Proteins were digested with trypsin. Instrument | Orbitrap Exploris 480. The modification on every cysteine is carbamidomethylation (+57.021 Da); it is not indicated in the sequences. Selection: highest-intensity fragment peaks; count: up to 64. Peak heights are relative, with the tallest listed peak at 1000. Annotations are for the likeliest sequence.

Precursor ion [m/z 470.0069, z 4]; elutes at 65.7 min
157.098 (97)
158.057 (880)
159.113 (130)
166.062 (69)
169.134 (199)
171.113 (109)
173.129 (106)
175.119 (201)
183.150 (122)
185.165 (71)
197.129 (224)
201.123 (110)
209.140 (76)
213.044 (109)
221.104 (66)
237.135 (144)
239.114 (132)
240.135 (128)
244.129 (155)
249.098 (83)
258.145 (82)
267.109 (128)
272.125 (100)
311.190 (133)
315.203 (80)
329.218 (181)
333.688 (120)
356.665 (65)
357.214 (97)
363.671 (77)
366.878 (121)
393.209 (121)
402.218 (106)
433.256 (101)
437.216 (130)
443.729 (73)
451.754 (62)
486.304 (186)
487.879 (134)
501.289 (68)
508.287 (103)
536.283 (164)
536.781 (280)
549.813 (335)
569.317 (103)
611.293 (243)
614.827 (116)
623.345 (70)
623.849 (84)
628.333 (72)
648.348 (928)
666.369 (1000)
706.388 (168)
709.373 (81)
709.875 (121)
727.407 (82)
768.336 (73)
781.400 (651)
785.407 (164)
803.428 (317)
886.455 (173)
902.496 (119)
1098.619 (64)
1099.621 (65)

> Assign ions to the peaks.
b2 171.113, y1 175.119, internal-GVS 244.129, internal-IGVS 357.214, y6++ 393.209, b4 437.216, y7++ 443.729, a5 508.287, b5 536.283, y9++ 536.781, y11++ 614.827, y5 648.348, b7 706.388, y6 785.407, y7 886.455

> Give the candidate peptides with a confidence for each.
1. GLEHVIGVSVTHPTFQR (secure)

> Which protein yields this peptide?
Uncharacterized protein (CHLRE_03g154950v5, A8J7L6), residues 48 to 64.

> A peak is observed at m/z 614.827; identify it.
The ion at m/z 614.827 is y11++, corresponding to the last 11 residues (GVSVTHPTFQR), charge 2+.